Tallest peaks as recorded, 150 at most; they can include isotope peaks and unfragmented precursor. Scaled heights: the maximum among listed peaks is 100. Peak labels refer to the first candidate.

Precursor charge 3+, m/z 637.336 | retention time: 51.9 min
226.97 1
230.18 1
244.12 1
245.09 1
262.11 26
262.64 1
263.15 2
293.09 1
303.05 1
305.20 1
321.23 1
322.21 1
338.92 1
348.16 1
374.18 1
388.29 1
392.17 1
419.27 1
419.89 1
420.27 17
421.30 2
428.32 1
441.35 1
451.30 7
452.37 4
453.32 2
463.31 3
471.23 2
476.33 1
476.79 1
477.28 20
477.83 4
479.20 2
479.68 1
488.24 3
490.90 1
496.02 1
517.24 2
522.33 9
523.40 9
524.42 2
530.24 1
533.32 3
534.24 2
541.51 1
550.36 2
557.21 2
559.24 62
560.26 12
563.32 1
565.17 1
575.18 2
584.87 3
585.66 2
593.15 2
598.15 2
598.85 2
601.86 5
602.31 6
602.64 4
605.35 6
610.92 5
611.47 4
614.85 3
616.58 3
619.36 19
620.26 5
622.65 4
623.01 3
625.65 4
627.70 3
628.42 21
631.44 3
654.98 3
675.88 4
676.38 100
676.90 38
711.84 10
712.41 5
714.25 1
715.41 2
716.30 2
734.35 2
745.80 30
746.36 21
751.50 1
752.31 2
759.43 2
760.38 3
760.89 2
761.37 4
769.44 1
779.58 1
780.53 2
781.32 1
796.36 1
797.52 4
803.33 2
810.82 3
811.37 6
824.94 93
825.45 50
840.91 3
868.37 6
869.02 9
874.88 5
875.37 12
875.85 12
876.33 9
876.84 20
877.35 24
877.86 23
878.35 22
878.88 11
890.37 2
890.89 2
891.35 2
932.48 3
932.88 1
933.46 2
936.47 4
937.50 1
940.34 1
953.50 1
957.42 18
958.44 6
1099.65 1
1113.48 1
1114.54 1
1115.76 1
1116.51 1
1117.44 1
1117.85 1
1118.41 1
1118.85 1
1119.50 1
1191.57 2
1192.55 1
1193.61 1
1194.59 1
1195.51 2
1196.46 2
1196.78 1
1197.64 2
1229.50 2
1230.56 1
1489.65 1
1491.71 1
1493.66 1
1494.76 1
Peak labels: y2 = 262.11, b1 = 420.27, b1 isotope = 421.30, b5^2+ = 477.28, y4 = 488.24, b2 = 533.32, y5 = 559.24, y5 isotope = 560.26, prec-H2O^3+ = 631.44, b9^2+ = 676.38, b10^2+ = 711.84, y13^2+ = 745.80, b11^2+ = 760.38, y7 = 761.37, b4 = 797.52, b12^2+ = 824.94, b13^2+ = 868.37, b5-NH3 = 936.47, b5-NH3 isotope = 937.50, y9 = 957.42, y9 isotope = 958.44
Rank 1: (tmtpro)-DLTYRPVSDAPESR (0.99)
PTMs: a TMTpro tag on the N-terminus
Molecular formula: C76[13C]7H133N21[15N]2O28
Explained intensity: 44%
Bond coverage: 10 of 13
Species: Streptomyces formicae
Measured neutral mass: 1908.986 Da

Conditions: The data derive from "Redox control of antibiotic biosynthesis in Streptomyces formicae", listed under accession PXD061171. Source species: Streptomyces formicae. Sample details: material: whole-cell biomass; medium: SFM agar; time: 5 days growth. Protein digestion was performed with trypsin. Run on Orbitrap Eclipse, fragmented with CID. The fragment scans are low resolution (about ±0.5 m/z).